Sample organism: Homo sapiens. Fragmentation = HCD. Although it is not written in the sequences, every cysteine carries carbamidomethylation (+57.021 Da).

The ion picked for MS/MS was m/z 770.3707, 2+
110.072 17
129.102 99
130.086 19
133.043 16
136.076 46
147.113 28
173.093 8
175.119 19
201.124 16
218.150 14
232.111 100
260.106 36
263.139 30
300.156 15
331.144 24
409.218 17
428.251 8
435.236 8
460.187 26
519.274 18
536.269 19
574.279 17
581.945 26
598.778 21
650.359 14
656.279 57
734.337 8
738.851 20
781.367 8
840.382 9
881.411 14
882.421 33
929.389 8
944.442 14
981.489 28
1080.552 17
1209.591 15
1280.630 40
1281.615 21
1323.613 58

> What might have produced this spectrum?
{"CVAEVVTFDKEDK": "99%"}

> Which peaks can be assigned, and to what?
129.102 → y1-H2O
130.086 → y1-NH3
133.043 → a1
147.113 → y1
201.124 → int(VT)
232.111 → a2
260.106 → b2
300.156 → int(VAE)
331.144 → b3
460.187 → b4
519.274 → y4
781.367 → y6
882.421 → y7
981.489 → y8
1080.552 → y9
1209.591 → y10
1280.630 → y11

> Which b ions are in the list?
b2, b3 and b4.

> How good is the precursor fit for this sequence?
Using the theoretical m/z of 770.3716, one obtains an error of -1.2 ppm.

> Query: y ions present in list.
y1, y4, y6, y7, y8, y9, y10 and y11.

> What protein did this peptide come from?
Histone-lysine N-methyltransferase 2D (KMT2D, O14686), residues 5481 to 5493.